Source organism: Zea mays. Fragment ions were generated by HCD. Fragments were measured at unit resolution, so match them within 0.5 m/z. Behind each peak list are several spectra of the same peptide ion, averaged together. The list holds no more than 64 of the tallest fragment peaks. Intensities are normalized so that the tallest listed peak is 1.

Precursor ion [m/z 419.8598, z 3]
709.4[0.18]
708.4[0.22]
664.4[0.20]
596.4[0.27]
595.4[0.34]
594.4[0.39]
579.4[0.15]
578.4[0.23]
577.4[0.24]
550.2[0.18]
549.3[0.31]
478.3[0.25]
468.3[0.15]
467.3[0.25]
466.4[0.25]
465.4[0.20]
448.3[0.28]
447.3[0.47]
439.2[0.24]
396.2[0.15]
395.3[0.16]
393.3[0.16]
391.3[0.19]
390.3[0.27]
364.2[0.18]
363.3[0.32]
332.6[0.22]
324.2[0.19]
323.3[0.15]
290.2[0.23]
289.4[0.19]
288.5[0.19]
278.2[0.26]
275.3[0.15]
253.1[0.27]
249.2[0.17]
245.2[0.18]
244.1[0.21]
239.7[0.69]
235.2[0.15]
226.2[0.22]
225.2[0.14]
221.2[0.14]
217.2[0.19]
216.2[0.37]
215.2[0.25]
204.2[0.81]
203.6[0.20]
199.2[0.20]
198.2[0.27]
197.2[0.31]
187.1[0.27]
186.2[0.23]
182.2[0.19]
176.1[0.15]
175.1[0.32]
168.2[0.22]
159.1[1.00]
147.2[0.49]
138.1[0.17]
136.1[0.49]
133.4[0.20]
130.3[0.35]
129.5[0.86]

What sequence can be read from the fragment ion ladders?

The precursor ion (m/z 419.8598, charge 3+) has a neutral mass of 1256.558 Da.

y series, C-terminal residue first, counted from water plus a proton (19.018):
y1 147.2: +128.2 = K/Q
y2 204.2: +57.0 = G
y3 390.3: +186.1 = W
y4 447.3: +57.0 = G
y5 594.4: +147.1 = F
Delta (MH+ - last y): 663.2 = unidentified residues

b series (read from the N-terminus; start 1.007, a proton):
b2 226.2: +225.2 = a gap (could be K/Q + P, in either order)
b3 363.3: +137.1 = H
b4 478.3: +115.0 = D
b5 549.3: +71.0 = A
b6 664.4: +115.1 = D

Together the steps give {225.2}HDADFGWG(K/Q), with each open stretch written as its mass.

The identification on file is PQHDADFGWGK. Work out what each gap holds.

225.2: PQ, 225.111 by calculation
Calculated mass 1256.557 Da; observed 1256.558 Da.

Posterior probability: 99%
Peaks accounted for: 147.2 is y1, 159.1 is imm(W), 182.2 is b3++, 186.2 is y2-H2O, 187.1 is y2-NH3, 204.2 is y2, 226.2 is b2, 239.7 is b4++, 275.3 is b5++, 332.6 is b6++, 363.3 is b3, 390.3 is y3, 447.3 is y4, 478.3 is b4, 549.3 is b5, 594.4 is y5, 664.4 is b6